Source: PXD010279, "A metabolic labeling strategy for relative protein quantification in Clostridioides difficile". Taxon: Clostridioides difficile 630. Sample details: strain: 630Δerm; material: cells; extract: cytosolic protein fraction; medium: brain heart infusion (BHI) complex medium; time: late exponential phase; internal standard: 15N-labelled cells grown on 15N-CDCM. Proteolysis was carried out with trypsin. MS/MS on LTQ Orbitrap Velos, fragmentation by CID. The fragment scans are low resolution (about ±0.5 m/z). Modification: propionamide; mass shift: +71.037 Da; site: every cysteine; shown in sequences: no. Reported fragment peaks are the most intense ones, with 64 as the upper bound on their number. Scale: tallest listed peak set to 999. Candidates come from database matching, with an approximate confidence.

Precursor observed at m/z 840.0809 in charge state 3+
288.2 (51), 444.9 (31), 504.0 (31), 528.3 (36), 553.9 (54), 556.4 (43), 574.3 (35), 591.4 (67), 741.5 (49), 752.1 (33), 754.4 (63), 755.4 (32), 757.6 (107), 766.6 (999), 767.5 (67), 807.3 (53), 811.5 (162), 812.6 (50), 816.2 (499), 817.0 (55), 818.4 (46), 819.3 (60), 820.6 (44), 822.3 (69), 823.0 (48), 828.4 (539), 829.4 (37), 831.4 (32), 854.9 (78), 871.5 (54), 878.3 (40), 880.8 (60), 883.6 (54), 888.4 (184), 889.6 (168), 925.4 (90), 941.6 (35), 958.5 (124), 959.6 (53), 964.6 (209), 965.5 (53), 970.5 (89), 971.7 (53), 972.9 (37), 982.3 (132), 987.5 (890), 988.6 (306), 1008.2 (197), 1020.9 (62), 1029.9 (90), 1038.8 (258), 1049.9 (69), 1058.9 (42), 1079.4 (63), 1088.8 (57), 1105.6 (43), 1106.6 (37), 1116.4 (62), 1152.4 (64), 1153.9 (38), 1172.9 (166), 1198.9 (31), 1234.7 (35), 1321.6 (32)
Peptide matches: {"SGAQVINAFVPLSEM[Oxidation]FGYSTDLR": 0.99}
Calculated monoisotopic mass: 2517.2210 Da
Precursor error: -0.0 ppm
Explained intensity: 68%
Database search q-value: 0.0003
From protein: Elongation factor G (fusA, Q18CF4)
Organism: Clostridioides difficile
Neutral mass: 2517.221 Da
Order not shown by the fragments: S1-V5, N7-A8, P11-L12, T20-D21
Annotated peaks: 288.2 = y2+, 591.4 = y5+, 754.4 = y6+, 811.5 = y7+, 958.5 = y8+, 1105.6 = y9+, 1234.7 = y10+, 1321.6 = y11+, 766.6 = y13++, 816.2 = y14++, 982.3 = y17++, 1038.8 = y18++, 556.4 = b6+, 741.5 = b8+, 888.4 = b9+, 987.5 = b10+, 964.6 = b18++, 1008.2 = b19++, 1172.9 = b22++, 574.3 = y5-NH3+, 757.6 = y13-H2O++, 871.5 = b9-NH3+, 970.5 = b10-NH3+, 528.3 = a6+, 1029.9 = y18-H2O++ or y18-NH3++, 755.4 = y6+ iso1, 812.6 = y7+ iso1, 971.7 = b10-NH3+ iso1, 988.6 = b10+ iso1, 1106.6 = y9+ iso1